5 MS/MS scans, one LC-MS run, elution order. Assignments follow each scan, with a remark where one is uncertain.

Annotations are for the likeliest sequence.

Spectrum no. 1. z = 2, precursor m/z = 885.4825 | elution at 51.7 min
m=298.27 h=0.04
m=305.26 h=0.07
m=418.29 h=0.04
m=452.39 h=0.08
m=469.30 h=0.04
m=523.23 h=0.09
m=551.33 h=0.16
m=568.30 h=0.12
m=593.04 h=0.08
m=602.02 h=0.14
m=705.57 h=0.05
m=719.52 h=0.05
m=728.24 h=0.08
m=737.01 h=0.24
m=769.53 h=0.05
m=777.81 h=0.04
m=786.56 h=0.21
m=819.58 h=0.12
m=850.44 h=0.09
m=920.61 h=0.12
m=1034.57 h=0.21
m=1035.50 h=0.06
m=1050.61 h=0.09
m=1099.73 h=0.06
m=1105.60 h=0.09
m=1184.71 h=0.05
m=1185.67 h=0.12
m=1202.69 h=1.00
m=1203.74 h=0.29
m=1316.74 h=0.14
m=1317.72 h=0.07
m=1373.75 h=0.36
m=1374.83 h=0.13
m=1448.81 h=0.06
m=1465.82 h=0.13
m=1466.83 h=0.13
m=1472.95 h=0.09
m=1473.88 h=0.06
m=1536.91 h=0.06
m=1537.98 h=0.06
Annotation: none made
Putative peptide: no reliable match

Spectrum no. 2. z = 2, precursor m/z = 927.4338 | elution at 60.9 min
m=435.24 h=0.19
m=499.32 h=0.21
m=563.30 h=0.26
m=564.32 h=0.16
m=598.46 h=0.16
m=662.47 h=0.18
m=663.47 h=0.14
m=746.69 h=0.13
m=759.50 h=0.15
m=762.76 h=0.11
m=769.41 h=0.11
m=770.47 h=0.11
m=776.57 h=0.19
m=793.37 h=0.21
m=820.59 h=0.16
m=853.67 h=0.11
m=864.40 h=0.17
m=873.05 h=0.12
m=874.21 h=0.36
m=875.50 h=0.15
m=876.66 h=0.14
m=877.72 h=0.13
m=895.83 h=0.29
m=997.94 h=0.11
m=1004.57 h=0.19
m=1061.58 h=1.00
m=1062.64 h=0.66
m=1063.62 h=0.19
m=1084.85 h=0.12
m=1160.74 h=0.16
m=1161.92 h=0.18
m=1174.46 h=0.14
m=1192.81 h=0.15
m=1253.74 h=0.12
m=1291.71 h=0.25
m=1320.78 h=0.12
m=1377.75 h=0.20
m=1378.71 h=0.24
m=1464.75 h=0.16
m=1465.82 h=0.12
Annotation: none made
Putative peptide: no confident match

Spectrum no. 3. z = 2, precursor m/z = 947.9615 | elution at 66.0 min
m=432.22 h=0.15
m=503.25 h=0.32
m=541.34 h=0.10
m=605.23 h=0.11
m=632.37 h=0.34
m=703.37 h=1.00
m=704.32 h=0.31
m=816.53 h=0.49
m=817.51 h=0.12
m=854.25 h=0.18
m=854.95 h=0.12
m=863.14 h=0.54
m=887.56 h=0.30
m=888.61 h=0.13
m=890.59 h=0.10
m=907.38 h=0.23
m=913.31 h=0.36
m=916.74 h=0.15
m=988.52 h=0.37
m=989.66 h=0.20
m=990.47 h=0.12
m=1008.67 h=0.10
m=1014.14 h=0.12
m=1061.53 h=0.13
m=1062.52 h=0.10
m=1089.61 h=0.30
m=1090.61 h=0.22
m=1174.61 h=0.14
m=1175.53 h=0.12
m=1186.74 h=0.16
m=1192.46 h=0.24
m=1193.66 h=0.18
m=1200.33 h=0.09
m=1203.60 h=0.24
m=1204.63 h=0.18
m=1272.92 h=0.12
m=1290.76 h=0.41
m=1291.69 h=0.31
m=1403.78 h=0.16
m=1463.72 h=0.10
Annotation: none made
Putative peptide: unidentified

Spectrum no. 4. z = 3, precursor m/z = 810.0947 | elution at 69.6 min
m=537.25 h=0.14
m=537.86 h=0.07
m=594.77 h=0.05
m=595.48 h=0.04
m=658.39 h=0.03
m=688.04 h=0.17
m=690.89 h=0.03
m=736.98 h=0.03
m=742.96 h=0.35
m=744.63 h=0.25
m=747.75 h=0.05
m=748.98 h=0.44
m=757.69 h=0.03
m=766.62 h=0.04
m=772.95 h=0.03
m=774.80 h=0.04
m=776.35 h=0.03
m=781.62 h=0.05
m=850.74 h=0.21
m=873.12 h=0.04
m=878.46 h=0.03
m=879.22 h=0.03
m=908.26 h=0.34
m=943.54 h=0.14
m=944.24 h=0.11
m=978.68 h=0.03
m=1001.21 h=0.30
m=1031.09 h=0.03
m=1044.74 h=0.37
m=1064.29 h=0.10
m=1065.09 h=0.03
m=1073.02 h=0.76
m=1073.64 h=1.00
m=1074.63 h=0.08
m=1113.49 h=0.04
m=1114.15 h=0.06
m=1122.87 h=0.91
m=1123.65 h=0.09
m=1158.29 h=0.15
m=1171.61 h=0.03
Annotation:
  1073.64 y10
  1122.87 y21(2+)
  1073.02 y20(2+)
  748.98 y21(3+)
  1044.74 y19(2+)
  908.26 y16(2+)
  1001.21 y18(2+)
  744.63 y13(2+)
  850.74 y15(2+)
  688.04 y12(2+)
  1158.29 y22(2+)
  537.25 y10(2+)
  943.54 y17(2+)
  1064.29 y20-18(2+)
  1074.63 y10+i
  594.77 y11(2+)
  658.39 y6-17
  776.35 y7
  1171.61 y11-17
Putative peptide: IAVGSDADIVIWDPEATRTISAK
Confidence in the match: 99%
Close rivals: n/a

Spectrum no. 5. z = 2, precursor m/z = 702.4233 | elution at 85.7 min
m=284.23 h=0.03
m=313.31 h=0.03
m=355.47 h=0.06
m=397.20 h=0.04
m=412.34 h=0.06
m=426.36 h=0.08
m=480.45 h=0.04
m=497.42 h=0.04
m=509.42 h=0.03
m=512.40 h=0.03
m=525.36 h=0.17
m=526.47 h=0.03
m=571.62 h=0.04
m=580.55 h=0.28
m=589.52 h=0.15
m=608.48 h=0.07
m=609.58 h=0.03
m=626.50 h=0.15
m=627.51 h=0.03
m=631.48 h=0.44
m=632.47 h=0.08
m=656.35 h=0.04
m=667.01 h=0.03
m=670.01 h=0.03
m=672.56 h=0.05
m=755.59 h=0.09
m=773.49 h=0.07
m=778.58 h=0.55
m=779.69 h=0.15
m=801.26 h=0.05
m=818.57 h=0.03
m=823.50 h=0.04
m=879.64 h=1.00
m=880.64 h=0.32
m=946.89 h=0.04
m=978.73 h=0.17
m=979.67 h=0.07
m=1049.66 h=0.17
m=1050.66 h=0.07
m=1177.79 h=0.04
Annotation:
  978.73 y7
  589.52 b5
  426.36 b4
  979.67 y7+i
  571.62 b5-18
Putative peptide: LAKLYLEELRR
Confidence in the match: 40%
Close rivals: n/a

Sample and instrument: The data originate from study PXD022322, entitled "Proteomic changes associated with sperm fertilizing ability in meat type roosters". Organism(s): Gallus gallus. Digestion was done with trypsin. Data were collected on LTQ Orbitrap Velos. Fragment tolerance: 0.5 m/z.